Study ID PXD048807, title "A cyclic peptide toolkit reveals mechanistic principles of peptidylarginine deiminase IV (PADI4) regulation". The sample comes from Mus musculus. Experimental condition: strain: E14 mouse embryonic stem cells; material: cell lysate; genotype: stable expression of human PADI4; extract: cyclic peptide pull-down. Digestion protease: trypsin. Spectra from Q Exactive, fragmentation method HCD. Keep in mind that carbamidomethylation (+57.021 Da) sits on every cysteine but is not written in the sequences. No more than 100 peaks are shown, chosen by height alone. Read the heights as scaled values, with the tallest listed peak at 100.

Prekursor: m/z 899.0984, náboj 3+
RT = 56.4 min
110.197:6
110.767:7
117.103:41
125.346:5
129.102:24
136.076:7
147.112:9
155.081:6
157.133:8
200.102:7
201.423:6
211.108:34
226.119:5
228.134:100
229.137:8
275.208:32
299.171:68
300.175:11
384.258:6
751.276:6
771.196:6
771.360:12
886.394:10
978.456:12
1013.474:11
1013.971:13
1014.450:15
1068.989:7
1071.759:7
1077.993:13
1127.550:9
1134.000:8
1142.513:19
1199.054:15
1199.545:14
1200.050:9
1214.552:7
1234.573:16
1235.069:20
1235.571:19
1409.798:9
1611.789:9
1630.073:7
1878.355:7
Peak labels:
147.112 y1 +K
275.208 y2 +K
771.360 y5 +W(+31.99)YD
886.394 y6 +D
1014.450 y7 +Q
1127.550 y8 +I
1611.789 y12
1013.474 y16++
1077.993 y17++ +E
1142.513 y18++ +E
1199.054 y19++ +L
1234.573 y20++ +A
228.134 b2 +VQ
299.171 b3 +A
129.102 y1-H2O
1068.989 y17-H2O++
1134.000 y18-NH3++
211.108 b2-NH3
200.102 int. QA
136.076 Imm-Y
229.137 b2 13C
300.175 b3 13C
1013.971 y16++ 13C
1235.069 y20++ 13C
1235.571 y20++ 13C2
ID: VQALEEANNDLENKIQDW(+31.99)YDKK [0.85]
Error: -1.5 ppm | Bond coverage: 12 of 21 | Source protein: Keratin, type I cytoskeletal 9 (KRT9, P35527) | Position in protein: 171-192 | Precursor neutral mass: 2694.273 Da | Order not fixed by the main ion series: V1-Q2, A7-D10, L11-K14, W18-D20